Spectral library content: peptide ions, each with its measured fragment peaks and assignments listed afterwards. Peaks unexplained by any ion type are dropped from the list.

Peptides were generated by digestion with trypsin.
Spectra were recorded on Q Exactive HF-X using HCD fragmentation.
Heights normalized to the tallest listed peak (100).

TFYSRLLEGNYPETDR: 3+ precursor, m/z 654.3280
102.057 4 E immonium
136.077 70 Y immonium
175.122 14 y1
199.183 100 int(LL-CO)
215.142 5 int(LE-CO)
227.178 54 int(LL)
243.137 8 int(LE)
283.107 11 int(EGN-H2O)
290.149 3 y2
300.158 3 int(LEG)
301.118 8 int(EGN)
309.152 4 y5++
356.222 7 int(LLE)
390.686 2 y6++
391.198 9 y3
414.203 2 int(LEGN)
464.183 3 int(EGNY)
520.243 5 y4
540.735 2 y9++
597.284 3 y10++
600.271 3 y5-NH3
617.297 100 y5
644.826 2 y11-H2O++
780.362 24 y6
951.428 51 y8
1062.464 8 y9-H2O
1080.472 74 y9
1193.556 6 y10
ID confidence: secure

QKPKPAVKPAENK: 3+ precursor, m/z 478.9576
101.072 5 a1
101.108 2 K immonium
129.104 100 y1-H2O
130.088 4 y1-NH3
147.115 6 y1
169.099 19 b3-NH3++
226.158 25 int(KP)
228.174 2 int(VK)
239.153 33 b2-H2O
240.136 24 b2-NH3
244.134 3 y2-NH3
257.164 4 b2
261.159 13 y2
268.169 9 int(PAV)
279.651 14 y5++
298.144 4 int(PAE)
343.700 3 y6++
366.236 6 b7-H2O++
366.730 4 b7-NH3++
372.193 2 y3-H2O
396.266 9 int(KPAV)
430.284 3 b8-H2O++
430.776 3 b8-NH3++
461.246 2 y4
465.284 11 b4-NH3
472.956 22 precursor-H2O+++
473.286 38 precursor-NH3+++
477.280 24 y9++
493.320 20 int(PKPAV)
540.285 3 y5-H2O
558.296 37 y5
579.348 3 b11-NH3++
589.855 12 y11++
621.416 18 int(PKPAVK)
635.880 2 b12-H2O++
636.367 3 b12-NH3++
686.390 5 y6
731.467 2 b7-H2O
732.450 12 b7-NH3
749.477 3 b7
785.456 2 y7
953.553 18 y9
ID confidence: secure

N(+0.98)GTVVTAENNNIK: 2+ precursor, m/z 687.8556
129.104 13 y1-H2O
130.087 3 y1-NH3
147.115 11 y1
171.151 6 int(VV-CO)
173.056 3 b2
173.131 10 int(TV-CO)
183.115 5 int(TV-H2O)
199.144 4 int(VV)
201.126 13 int(TV)
246.111 6 a3
256.096 49 b3-H2O
274.107 38 b3
345.181 18 a4
355.165 60 b4-H2O
357.216 2 y3-NH3
373.176 29 b4
444.252 15 a5
454.237 12 b5-H2O
472.243 10 b5
488.289 5 y4
555.283 7 b6-H2O
602.334 13 y5
714.349 3 y6-NH3
731.379 20 y6
802.416 32 y7
886.429 6 y8-NH3
903.464 100 y8
984.520 5 y9-H2O
985.511 7 y9-NH3
1002.534 71 y9
1101.598 10 y10
ID confidence: secure

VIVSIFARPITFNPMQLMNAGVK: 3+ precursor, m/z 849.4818
120.082 37 F immonium
129.104 13 y1-H2O
130.087 8 y1-NH3
147.115 29 y1
185.167 93 a2
213.163 100 b2
312.232 12 b3
374.245 10 y4
381.255 21 b4-H2O
399.266 13 b4
488.290 10 y5
494.340 8 b5-H2O
544.789 31 y10++
619.333 19 y6
732.417 22 y7
860.470 26 y8
886.555 8 b8
908.996 10 y16++
944.516 17 y17++
991.529 8 y9
1018.052 52 y18++
1074.600 12 y19++
1088.567 37 y10
1118.113 39 y20++
1167.654 46 y21++
1202.628 10 y11
1458.846 15 b13
ID confidence: secure